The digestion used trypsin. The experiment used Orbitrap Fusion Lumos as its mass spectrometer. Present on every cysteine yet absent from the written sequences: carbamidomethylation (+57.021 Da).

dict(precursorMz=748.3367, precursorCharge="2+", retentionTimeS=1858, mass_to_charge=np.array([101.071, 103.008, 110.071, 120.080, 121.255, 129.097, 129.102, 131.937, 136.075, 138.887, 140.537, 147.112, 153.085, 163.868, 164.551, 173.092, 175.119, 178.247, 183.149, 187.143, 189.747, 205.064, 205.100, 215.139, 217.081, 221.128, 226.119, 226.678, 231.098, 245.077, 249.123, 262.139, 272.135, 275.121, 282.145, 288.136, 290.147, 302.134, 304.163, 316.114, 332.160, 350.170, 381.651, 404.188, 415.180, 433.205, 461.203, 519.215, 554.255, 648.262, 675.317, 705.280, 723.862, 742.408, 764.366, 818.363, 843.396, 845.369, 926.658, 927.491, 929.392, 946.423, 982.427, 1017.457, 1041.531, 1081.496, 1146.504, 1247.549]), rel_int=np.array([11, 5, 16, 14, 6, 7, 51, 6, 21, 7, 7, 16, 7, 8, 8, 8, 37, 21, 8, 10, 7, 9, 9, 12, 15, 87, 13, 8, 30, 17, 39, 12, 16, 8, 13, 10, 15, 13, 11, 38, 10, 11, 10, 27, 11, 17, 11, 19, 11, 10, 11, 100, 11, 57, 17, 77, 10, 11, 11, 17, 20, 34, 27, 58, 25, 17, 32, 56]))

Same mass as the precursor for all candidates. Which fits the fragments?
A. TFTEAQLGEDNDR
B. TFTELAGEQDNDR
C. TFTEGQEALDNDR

Option A.

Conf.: firm
Interpreted peaks: 175.12 [y1+ +R]; 290.15 [y2+ +D]; 404.19 [y3+ +N]; 519.22 [y4+ +D]; 648.26 [y5+ +E]; 705.28 [y6+ +G]; 818.36 [y7+ +L]; 946.42 [y8+ +Q]; 1017.46 [y9+ +A]; 1146.50 [y10+ +E]; 1247.55 [y11+ +T]; 249.12 [b2+ +TF]; 350.17 [b3+ +T]; 272.14 [y2-H2O+]; 929.39 [y8-NH3+]; 332.16 [b3-H2O+]; 461.20 [b4-H2O+]; 221.13 [a2+]; 217.08 [internal ED-CO]; 231.10 [internal TE]; 245.08 [internal ED]; 302.13 [internal TEA]; 415.18 [internal LGED]; 101.07 [imm Q]; 120.08 [imm F]